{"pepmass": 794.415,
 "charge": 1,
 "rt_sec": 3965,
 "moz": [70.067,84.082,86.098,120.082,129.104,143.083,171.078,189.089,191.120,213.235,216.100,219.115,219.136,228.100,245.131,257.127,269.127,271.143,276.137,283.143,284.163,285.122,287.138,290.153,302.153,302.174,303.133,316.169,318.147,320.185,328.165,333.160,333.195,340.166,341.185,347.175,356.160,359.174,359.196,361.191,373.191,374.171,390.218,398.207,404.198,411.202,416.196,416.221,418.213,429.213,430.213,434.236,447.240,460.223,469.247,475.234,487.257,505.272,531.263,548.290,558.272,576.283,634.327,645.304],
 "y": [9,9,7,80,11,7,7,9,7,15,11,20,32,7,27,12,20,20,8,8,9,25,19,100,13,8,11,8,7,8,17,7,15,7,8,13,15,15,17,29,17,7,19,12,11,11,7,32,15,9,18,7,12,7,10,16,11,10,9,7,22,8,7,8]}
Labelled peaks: 219.136 -> y2 +SL | 320.185 -> y3 +T | 143.083 -> b2 +AA | 290.153 -> b3 +F | 361.191 -> b4 +A | 418.213 -> b5 +G | 475.234 -> b6 +G | 576.283 -> b7 +T | 302.174 -> y3-H2O | 359.196 -> y4-H2O | 416.221 -> y5-H2O | 487.257 -> y6-H2O | 634.327 -> y7-H2O | 558.272 -> b7-H2O | 645.304 -> b8-H2O | 333.195 -> a4 | 390.218 -> a5 | 447.240 -> a6 | 548.290 -> a7 | 171.078 -> internal TS-H2O | 189.089 -> internal TS | 191.120 -> internal AF-CO | 216.100 -> internal GGT | 219.115 -> internal AF | 276.137 -> internal FAG | 287.138 -> internal AGGT | 303.133 -> internal GGTS | 333.160 -> internal FAGG | 347.175 -> internal AFAG | 86.098 -> imm(L/I) | 120.082 -> imm(F)
Suggested sequence: AAFAGGTSL
ID confidence: 99%
Chemical formula: C35H55N9O12; Matched intensity: 59%; Cleavages seen: 6 of 8; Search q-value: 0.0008

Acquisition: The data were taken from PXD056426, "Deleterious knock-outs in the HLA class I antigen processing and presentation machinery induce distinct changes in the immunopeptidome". Material from Homo sapiens was analysed. Conditions of this sample: strain: HAP1; material: cultured cells; extract: HLA class I immunopeptides (W6/32 immunoprecipitation). A protease was not used on the sample before the peptides were measured. Instrument: Q Exactive HF, HCD.